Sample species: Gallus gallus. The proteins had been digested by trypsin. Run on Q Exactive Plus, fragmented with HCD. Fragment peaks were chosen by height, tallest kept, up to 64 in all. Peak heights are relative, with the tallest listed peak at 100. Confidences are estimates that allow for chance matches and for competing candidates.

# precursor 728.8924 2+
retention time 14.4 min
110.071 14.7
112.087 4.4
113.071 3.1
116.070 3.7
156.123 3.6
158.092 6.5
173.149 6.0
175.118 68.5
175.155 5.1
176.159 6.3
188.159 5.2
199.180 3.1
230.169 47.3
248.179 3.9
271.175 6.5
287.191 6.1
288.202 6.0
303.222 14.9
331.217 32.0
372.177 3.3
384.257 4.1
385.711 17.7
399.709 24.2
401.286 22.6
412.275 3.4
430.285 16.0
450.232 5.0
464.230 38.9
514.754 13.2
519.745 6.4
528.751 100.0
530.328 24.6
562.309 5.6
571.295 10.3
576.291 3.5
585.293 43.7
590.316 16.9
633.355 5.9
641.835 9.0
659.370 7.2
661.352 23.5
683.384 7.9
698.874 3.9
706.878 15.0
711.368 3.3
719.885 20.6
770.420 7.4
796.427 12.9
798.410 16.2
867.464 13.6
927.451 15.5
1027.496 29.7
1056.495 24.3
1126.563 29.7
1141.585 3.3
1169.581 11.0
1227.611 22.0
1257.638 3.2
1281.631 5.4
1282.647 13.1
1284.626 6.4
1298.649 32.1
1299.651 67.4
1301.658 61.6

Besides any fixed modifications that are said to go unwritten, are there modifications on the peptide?
Yes. Reportable: a TMT 6/10/11-plex tag on the N-terminus and carbamidomethylation on C3.

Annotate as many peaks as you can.
175.12 -> y1 | 288.20 -> y2 | 401.29 -> y3 | 530.33 -> y4 | 659.37 -> y5 | 796.43 -> y6 | 867.46 -> y7 | 1027.50 -> y8 | 1126.56 -> y9 | 331.22 -> b1 | 430.29 -> b2 | 590.32 -> b3 | 661.35 -> b4 | 798.41 -> b5 | 399.71 -> b5++ | 927.45 -> b6 | 464.23 -> b6++ | 1056.50 -> b7 | 528.75 -> b7++ | 1169.58 -> b8 | 585.29 -> b8++ | 641.84 -> b9++ | 158.09 -> y1-NH3 | 271.18 -> y2-NH3 | 384.26 -> y3-NH3 | 412.28 -> b2-H2O | 519.75 -> b7-H2O++ | 576.29 -> b8-H2O++ | 303.22 -> a1 | 633.36 -> a4 | 770.42 -> a5 | 1141.59 -> a8 | 719.89 -> prec-H2O++ | 372.18 -> int(EEL) | 110.07 -> immonium H | 112.09 -> immonium R-NH3 | 230.17 -> tag ion

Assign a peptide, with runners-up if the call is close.
(tmt)-TVC(cam)AHEELLR
Estimated confidence: 99%

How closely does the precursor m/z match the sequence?
The m/z calculates to 728.8926, so the error is -0.3 ppm.